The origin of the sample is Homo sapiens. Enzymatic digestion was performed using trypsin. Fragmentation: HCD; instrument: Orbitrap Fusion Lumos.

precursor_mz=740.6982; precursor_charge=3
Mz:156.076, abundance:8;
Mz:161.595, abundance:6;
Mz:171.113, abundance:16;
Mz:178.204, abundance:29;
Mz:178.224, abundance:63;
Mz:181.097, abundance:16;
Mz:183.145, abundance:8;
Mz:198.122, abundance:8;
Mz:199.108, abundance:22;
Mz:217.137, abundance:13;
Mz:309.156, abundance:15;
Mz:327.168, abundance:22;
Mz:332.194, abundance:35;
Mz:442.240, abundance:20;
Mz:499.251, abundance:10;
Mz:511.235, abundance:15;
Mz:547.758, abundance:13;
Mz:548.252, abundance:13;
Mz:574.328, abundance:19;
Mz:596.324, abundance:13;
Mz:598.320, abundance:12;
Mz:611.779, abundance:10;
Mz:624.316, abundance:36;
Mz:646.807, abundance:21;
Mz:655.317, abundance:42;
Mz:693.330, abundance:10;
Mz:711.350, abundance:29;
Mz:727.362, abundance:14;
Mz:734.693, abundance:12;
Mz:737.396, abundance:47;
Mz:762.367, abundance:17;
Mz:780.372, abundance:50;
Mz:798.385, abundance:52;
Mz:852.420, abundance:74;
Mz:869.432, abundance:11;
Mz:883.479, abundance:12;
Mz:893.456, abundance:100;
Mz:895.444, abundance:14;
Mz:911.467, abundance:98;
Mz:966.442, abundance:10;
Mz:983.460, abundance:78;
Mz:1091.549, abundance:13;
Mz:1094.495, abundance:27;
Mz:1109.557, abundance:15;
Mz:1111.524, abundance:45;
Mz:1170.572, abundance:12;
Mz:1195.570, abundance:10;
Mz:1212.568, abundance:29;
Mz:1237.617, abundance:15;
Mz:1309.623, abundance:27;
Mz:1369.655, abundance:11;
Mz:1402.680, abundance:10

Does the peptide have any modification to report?
Yes, record a diglycine remnant of ubiquitin on K15.

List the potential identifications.
MLEHLSSLPTQMDYK(gg)GQK 0.99

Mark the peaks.
171.113 [int(PT-CO)] | 181.097 [int(PT-H2O)] | 199.108 [int(PT)] | 217.137 [a2] | 309.156 [int(PTQ-H2O)] | 327.168 [int(PTQ)] | 332.194 [y3] | 511.235 [b4] | 547.758 [y8-NH3++] | 574.328 [y4] | 596.324 [a5] | 624.316 [b5] | 646.807 [y10-NH3++] | 655.317 [y10++] | 693.330 [b6-H2O] | 711.350 [b6] | 734.693 [p-H2O+++] | 737.396 [y5] | 780.372 [b7-H2O] | 798.385 [b7] | 852.420 [y6] | 893.456 [b8-H2O] | 911.467 [b8] | 966.442 [y7-NH3] | 983.460 [y7] | 1091.549 [b10-H2O] | 1094.495 [y8-NH3] | 1109.557 [b10] | 1111.524 [y8] | 1212.568 [y9] | 1237.617 [b11] | 1309.623 [y10]

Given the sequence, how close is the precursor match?
The theoretical value, m/z 740.6978, yields a relative error of +0.6 ppm.

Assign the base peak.
m/z: 893.456 | Ion: b8-H2O | Description: the first 8 residues (MLEHLSSL), charge 1+ after loss of water

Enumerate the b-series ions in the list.
b4, b5, b6, b7, b8, b10 and b11.

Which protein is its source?
Signal peptidase complex subunit 1 (SPCS1, Q9Y6A9), residues 68 to 85.